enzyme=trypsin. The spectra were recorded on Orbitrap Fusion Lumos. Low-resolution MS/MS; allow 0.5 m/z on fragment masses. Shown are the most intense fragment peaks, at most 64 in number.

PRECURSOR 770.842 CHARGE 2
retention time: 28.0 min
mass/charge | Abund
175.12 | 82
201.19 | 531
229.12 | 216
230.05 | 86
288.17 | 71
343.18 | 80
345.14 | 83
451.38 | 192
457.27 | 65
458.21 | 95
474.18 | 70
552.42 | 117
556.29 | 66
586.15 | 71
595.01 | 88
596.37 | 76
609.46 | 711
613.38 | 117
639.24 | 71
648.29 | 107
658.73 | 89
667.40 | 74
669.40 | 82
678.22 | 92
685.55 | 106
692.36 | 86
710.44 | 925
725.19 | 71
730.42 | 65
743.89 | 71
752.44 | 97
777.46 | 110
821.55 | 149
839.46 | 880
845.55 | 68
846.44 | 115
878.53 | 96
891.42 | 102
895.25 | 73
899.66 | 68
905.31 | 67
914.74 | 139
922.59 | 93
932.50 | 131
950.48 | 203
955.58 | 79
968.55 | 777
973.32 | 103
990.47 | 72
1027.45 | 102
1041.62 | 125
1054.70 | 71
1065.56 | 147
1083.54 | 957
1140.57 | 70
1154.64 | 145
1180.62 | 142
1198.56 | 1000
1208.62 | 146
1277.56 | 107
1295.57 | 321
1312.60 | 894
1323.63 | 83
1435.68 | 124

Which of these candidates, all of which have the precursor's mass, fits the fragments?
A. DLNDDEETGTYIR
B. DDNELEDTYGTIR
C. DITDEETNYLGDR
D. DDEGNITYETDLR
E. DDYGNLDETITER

A, DLNDDEETGTYIR.

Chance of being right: 99%
Marked peaks:
175.12: y1+ +R
288.17: y2+ +I
451.38: y3+ +Y
552.42: y4+ +T
609.46: y5+ +G
710.44: y6+ +T
839.46: y7+ +E
968.55: y8+ +E
1083.54: y9+ +D
1198.56: y10+ +D
1312.60: y11+ +N
229.12: b2+ +DL
343.18: b3+ +N
458.21: b4+ +D
932.50: b8+
692.36: y6-H2O+
821.55: y7-H2O+
950.48: y8-H2O+
1065.56: y9-H2O+
1180.62: y10-H2O+
1295.57: y11-NH3+
556.29: b5-NH3+
201.19: a2+